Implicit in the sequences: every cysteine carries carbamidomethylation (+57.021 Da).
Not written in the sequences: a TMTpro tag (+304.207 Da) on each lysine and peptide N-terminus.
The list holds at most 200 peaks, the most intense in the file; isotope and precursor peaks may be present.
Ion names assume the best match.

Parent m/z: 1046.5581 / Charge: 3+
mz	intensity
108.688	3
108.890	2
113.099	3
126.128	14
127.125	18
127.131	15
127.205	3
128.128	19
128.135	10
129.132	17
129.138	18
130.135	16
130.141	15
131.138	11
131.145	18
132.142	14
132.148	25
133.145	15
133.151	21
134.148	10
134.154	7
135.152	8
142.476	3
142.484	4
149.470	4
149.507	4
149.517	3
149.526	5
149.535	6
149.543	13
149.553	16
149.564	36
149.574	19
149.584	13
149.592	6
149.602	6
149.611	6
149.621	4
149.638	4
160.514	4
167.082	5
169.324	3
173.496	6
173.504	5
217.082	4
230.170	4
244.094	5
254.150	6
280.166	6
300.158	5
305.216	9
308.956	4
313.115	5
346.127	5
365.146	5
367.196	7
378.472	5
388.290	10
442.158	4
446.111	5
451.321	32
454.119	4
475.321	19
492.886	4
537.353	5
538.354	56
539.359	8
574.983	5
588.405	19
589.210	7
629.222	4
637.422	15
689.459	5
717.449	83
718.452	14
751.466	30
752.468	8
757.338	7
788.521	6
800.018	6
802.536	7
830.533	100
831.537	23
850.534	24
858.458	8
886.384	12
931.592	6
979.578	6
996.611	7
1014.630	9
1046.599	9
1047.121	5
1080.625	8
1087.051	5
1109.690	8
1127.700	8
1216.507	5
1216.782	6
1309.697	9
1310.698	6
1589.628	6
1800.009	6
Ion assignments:
451.321 → y(1) +K
538.354 → y(2) +S
637.422 → y(3) +V
751.466 → y(4) +N
850.534 → y(5) +V
979.578 → y(6) +E
1080.625 → y(7) +T
1309.697 → y(9) +ND
475.321 → b(2) +GL
588.405 → b(3) +I
717.449 → b(4) +E
830.533 → b(5) +I
1127.700 → b(8) +PSL
996.611 → b(7)-H2O
1109.690 → b(8)-H2O
689.459 → a(4)
802.536 → a(5)
217.082 → SE internal
244.094 → EN internal
346.127 → SEE internal
305.216 → intact tag
126.128 → tag reporter
127.125 → tag reporter
127.131 → tag reporter
128.128 → tag reporter
128.135 → tag reporter
129.132 → tag reporter
129.138 → tag reporter
130.135 → tag reporter
130.141 → tag reporter
131.138 → tag reporter
131.145 → tag reporter
132.142 → tag reporter
132.148 → tag reporter
133.145 → tag reporter
133.151 → tag reporter
134.148 → tag reporter
134.154 → tag reporter
135.152 → tag reporter
539.359 → y(2) M+1
718.452 → b(4) M+1
752.468 → y(4) M+1
831.537 → b(5) M+1
1310.698 → y(9) M+1
Candidates, best first:
1) GLIEIPSLSEENEINDTEVNVSK (99%)
PTMs: only the fixed ones | Molecular formula: C123[13C]14H227N29[15N]4O49 | Matched intensity: 68% | Cleavages seen: 13 of 22 | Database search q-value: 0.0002 | Species: Mus musculus | Measured neutral mass: 3136.652 Da | Residues the ladder does not order: G1-L2, P6-L8, S9-I14, N15-D16

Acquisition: The sample comes from Mus musculus. The enzyme used for digestion was trypsin. These are HCD spectra acquired on Orbitrap Fusion.